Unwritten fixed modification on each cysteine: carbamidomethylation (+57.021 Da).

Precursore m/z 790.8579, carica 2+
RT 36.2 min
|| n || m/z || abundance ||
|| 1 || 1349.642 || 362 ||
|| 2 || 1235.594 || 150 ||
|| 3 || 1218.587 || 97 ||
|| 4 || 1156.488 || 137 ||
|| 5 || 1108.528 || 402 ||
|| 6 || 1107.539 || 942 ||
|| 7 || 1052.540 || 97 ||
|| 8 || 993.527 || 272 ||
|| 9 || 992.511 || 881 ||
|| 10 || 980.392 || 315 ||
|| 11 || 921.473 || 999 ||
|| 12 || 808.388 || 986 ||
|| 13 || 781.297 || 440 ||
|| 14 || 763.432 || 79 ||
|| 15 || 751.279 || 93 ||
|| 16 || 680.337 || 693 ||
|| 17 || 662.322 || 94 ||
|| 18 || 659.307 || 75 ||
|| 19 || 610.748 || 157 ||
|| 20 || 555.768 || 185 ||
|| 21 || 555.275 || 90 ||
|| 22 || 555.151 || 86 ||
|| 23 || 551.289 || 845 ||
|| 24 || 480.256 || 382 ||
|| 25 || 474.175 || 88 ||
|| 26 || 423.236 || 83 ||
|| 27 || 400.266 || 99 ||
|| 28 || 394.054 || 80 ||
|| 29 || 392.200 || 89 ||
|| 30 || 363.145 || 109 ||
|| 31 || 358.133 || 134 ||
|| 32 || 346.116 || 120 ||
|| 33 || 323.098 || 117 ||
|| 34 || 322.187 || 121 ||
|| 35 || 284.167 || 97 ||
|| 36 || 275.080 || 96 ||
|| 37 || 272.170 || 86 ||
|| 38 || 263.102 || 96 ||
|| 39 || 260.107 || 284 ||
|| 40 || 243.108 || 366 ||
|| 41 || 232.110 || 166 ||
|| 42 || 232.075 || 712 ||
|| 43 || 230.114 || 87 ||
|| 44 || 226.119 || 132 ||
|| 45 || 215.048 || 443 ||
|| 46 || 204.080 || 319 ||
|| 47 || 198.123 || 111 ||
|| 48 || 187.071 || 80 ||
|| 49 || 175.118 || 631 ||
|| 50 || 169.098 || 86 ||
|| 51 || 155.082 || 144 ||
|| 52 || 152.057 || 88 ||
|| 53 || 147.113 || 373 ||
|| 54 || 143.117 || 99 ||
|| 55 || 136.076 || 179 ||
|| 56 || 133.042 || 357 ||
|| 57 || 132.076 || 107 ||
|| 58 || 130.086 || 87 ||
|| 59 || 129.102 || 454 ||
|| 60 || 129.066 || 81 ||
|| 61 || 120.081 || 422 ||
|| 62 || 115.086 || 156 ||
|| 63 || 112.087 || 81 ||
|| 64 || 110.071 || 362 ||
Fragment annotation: 112.09 is imm. R-NH3, 120.08 is imm. F, 129.07 is int. AG, 133.04 is imm. C(cam), 175.12 is y1, 187.07 is int. DA, 204.08 is a2, 230.11 is int. AGT, 232.08 is b2, 243.11 is int. NQ, 275.08 is int. CN, 322.19 is y2, 346.12 is b3, 358.13 is int. NQD, 423.24 is y3, 474.18 is b4, 480.26 is y4, 551.29 is y5, 662.32 is y6-H2O, 680.34 is y6, 808.39 is y7, 921.47 is y8, 992.51 is y9, 1107.54 is y10, 1218.59 is y11-NH3, 1235.59 is y11, 1349.64 is y12
Sequences that fit:
1. ACNQDALQEAGTFR, 0.99
Mods: only the fixed ones | Molecular formula: C64H101N21O24S | Theoretical neutral mass: 1579.7049 Da | Error: -2.3 ppm | Source protein: E3 ubiquitin-protein ligase RNF213 (RNF213, Q63HN8) | Species: Homo sapiens | Precursor neutral mass: 1579.701 Da

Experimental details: Sample: Homo sapiens. Sample conditions: clinical group: rheumatoid arthritis; material: CD8+ T cells; treatment: tocilizumab; time: 4 months; method: LC-MS/MS Q Exactive. Fragmentation used: HCD.